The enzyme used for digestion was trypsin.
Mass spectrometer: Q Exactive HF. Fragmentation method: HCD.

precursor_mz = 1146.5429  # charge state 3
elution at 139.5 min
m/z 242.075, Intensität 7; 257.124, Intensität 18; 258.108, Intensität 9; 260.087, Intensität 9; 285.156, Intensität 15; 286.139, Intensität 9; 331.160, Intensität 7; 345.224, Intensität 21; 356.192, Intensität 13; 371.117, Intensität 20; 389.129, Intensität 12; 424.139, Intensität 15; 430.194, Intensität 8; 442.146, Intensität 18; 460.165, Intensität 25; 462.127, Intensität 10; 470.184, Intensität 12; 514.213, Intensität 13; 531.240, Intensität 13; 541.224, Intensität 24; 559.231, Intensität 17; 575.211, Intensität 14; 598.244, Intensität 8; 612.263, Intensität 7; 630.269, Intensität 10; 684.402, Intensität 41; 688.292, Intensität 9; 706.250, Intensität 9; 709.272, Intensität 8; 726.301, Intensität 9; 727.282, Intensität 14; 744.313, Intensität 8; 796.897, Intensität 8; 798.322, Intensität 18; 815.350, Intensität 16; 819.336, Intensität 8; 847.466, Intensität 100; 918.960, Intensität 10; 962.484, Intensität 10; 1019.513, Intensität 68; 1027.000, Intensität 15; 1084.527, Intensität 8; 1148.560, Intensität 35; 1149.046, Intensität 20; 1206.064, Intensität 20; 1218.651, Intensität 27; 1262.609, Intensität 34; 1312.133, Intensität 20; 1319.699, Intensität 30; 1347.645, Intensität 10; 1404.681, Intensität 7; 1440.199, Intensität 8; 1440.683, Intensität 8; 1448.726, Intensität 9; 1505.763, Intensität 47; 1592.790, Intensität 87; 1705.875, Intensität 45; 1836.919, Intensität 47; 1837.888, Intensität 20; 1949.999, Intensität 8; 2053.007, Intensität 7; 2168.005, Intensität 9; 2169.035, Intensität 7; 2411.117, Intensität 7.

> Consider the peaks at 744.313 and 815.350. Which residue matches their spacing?
The difference is 71.037, which corresponds to alanine (A), residue mass 71.037.

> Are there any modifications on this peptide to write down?
None.

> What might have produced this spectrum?
AEGSDVANAVLDGADCIMLSGETAKGDYPLEAVR (prob. 99%)

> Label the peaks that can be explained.
  242.08 int. GSD-H2O
  257.12 int. ANA
  258.11 b3
  260.09 int. GSD
  285.16 int. VAN
  286.14 int. DVA
  345.22 y3
  356.19 int. VANA
  389.13 int. EGSD
  460.17 b5
  531.24 a6
  541.22 b6-H2O
  559.23 b6
  612.26 b7-H2O
  630.27 b7
  684.40 y6
  726.30 b8-H2O
  727.28 b8-NH3
  744.31 b8
  796.90 y15 2+
  798.32 b9-NH3
  815.35 b9
  847.47 y7
  918.96 y17 2+
  962.48 y8
  1019.51 y9
  1027.00 y19 2+
  1084.53 y20 2+
  1148.56 y22 2+
  1206.06 y23 2+
  1218.65 y11
  1262.61 y24 2+
  1312.13 y25 2+
  1319.70 y12
  1347.65 y26 2+
  1404.68 y27 2+
  1440.20 y28 2+
  1448.73 y13
  1505.76 y14
  1592.79 y15
  1705.88 y16
  1836.92 y17
  1950.00 y18
  2053.01 y19
  2168.01 y20
  2411.12 y23